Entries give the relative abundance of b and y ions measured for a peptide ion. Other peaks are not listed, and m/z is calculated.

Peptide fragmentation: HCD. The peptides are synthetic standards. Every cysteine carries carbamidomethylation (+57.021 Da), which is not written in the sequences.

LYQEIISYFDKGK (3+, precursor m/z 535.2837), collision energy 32
147.113 5 (y1) / 166.618 1 (y3(2+)) / 204.134 15 (y2) / 277.155 21 (b2) / 297.666 5 (y5(2+)) /
332.229 32 (y3) / 379.198 6 (y6(2+)) / 405.213 10 (b3) / 422.714 13 (y7(2+)) / 447.256 21 (y4) /
479.256 11 (y8(2+)) / 534.256 35 (b4) / 594.325 46 (y5) / 600.319 10 (y10(2+)) / 647.340 18 (b5) /
664.348 13 (y11(2+)) / 745.880 17 (y12(2+)) / 757.388 33 (y6) / 760.424 2 (b6) / 844.420 100 (y7) /
957.504 44 (y8) / 1070.588 21 (y9) / 1199.631 13 (y10)

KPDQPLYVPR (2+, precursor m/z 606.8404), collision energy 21
226.155 74 (b2) / 272.172 8 (y2) / 341.182 100 (b3) / 469.241 28 (b4) / 542.793 94 (y9(2+)) /
744.440 74 (y6) / 872.499 92 (y7) / 941.509 11 (b8) / 987.526 98 (y8) / 1084.579 60 (y9)

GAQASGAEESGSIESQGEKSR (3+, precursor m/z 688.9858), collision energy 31
129.066 9 (b2) / 257.124 28 (b3) / 262.151 5 (y2) / 328.162 12 (b4) / 576.310 10 (y5) /
589.294 11 (y11(2+)) / 632.810 17 (y12(2+)) / 697.331 16 (y13(2+)) / 761.853 35 (y14(2+)) / 791.401 17 (y7) /
797.371 21 (y15(2+)) / 825.882 75 (y16(2+)) / 869.398 100 (y17(2+)) / 904.917 59 (y18(2+)) / 920.443 21 (y8) /
1177.581 8 (y11) / 1264.613 8 (y12)

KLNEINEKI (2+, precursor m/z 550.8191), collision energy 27
132.102 20 (y1) / 242.186 17 (b2) / 260.197 39 (y2) / 356.229 5 (b3) / 389.239 6 (y3) /
485.272 44 (b4) / 503.282 17 (y4) / 598.356 27 (b5) / 616.366 14 (y5) / 712.399 26 (b6) /
745.409 10 (y6) / 841.441 100 (b7) / 859.452 65 (y7) / 969.536 26 (b8) / 972.536 51 (y8)

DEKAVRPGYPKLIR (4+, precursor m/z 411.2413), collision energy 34
175.119 34 (y1) / 201.147 8 (y3(2+)) / 245.077 9 (b2) / 265.195 1 (y4(2+)) / 272.142 1 (b5(2+)) /
288.203 48 (y2) / 313.721 26 (y5(2+)) / 315.196 1 (y8(3+)) / 350.193 3 (b6(2+)) / 367.229 3 (y9(3+)) /
373.172 1 (b3) / 395.253 1 (y6(2+)) / 398.719 1 (b7(2+)) / 400.252 6 (y10(3+)) / 401.287 100 (y3) /
414.559 1 (b11(3+)) / 423.763 1 (y7(2+)) / 423.931 41 (y11(3+)) / 427.230 11 (b8(2+)) / 444.209 4 (b4) /
452.254 2 (b12(3+)) / 466.630 22 (y12(3+)) / 472.290 13 (y8(2+)) / 508.762 21 (b9(2+)) / 509.644 2 (y13(3+)) /
529.382 22 (y4) / 543.277 3 (b5) / 550.340 2 (y9(2+)) / 557.288 2 (b10(2+)) / 599.875 10 (y10(2+)) /
621.336 2 (b11(2+)) / 626.435 13 (y5) / 635.393 33 (y11(2+)) / 677.878 1 (b12(2+)) / 699.441 2 (y12(2+)) /
789.498 1 (y6) / 846.520 1 (y7) / 853.453 2 (b8) / 943.572 2 (y8) / 1016.516 3 (b9)

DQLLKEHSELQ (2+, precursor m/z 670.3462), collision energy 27
147.076 82 (y1) / 244.093 87 (b2) / 260.160 54 (y2) / 357.177 41 (b3) / 389.203 4 (y3) /
432.732 4 (b7(2+)) / 470.261 12 (b4) / 476.235 13 (y4) / 476.248 13 (b8(2+)) / 540.770 86 (b9(2+)) /
548.803 24 (y9(2+)) / 597.312 100 (b10(2+)) / 612.833 19 (y10(2+)) / 613.294 17 (y5) / 727.398 9 (b6) /
742.337 10 (y6) / 864.457 14 (b7) / 870.432 35 (y7) / 951.489 11 (b8) / 983.516 30 (y8) /
1080.532 28 (b9) / 1096.600 23 (y9) / 1193.616 26 (b10)